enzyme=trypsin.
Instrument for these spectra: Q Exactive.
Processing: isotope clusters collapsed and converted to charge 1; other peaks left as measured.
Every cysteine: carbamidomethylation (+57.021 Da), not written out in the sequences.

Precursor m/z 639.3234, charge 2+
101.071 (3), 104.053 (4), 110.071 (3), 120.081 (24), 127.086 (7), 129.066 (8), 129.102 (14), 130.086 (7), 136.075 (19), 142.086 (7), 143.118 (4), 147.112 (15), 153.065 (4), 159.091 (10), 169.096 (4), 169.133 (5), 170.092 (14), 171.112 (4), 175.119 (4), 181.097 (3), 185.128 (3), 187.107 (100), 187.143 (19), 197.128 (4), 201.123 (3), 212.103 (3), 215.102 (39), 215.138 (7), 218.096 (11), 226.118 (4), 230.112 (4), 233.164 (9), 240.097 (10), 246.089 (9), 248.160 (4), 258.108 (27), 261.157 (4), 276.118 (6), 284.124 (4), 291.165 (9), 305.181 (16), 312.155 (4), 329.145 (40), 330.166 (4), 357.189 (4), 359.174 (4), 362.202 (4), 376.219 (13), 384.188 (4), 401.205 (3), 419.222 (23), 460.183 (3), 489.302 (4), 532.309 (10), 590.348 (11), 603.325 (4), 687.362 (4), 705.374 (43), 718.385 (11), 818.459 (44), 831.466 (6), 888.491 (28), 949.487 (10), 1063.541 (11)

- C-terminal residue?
  Lysine, symbol K.

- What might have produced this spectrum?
  1. DVNMIDTLAGTK (99%)

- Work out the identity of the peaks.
    147.112 y1
  248.160 y2
  305.181 y3
  376.219 y4
  489.302 y5
  590.348 y6
  705.374 y7
  818.459 y8
  1063.541 y10
  215.102 b2
  329.145 b3
  460.183 b4
  129.102 y1-18
  130.086 y1-17
  687.362 y7-18
  187.107 a2
  101.071 int AG-28
  129.066 int AG
  185.128 int LA
  187.143 int TL-28
  197.128 int TL-18
  212.103 int AGT-18
  215.138 int TL
  218.096 int NM-28
  230.112 int AGT
  246.089 int NM
  312.155 int IDT-18
  330.166 int IDT
  359.174 int NMI
  104.053 imm. M

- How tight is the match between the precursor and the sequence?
  Calculation gives m/z 639.3239, hence an error of -0.8 ppm.

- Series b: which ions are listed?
  b2, b3 and b4.

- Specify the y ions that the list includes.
  y1, y2, y3, y4, y5, y6, y7, y8 and y10.